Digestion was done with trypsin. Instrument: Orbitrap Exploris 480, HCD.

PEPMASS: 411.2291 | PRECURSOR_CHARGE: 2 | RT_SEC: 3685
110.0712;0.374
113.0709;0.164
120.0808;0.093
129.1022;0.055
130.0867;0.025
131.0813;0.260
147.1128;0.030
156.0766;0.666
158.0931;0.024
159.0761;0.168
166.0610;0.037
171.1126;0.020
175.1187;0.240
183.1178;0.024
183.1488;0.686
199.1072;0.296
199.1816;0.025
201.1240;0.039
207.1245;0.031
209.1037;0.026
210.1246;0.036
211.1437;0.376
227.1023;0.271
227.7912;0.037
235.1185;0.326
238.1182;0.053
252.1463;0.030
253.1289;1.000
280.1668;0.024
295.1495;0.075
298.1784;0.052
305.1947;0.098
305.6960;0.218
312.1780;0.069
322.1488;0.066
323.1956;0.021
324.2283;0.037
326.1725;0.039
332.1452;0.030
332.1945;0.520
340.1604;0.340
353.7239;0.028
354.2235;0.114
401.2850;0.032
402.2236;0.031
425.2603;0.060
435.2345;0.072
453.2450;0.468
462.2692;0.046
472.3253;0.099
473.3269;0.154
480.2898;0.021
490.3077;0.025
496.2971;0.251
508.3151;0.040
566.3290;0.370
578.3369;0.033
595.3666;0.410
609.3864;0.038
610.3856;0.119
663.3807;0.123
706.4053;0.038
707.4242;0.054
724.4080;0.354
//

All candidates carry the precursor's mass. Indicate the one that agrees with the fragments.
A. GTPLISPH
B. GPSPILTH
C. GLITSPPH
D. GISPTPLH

Which one? A, GTPLISPH.

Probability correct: 99%
Peaks accounted for:
Imm-H	110.0712
a2	131.0813
y1	156.0766
b2	159.0761
int(TP-CO)	171.1126
int(PL-CO)	183.1488
int(TP)	199.1072
int(IS)	201.1240
int(PL)	211.1437
y2-H2O	235.1185
b3-H2O	238.1182
y2	253.1289
y3-H2O	322.1488
int(PLI)	324.2283
y6++	332.1945
y3	340.1604
prec-H2O++	402.2236
y4-H2O	435.2345
y4	453.2450
int(PLISP)	508.3151
y5	566.3290
y6	663.3807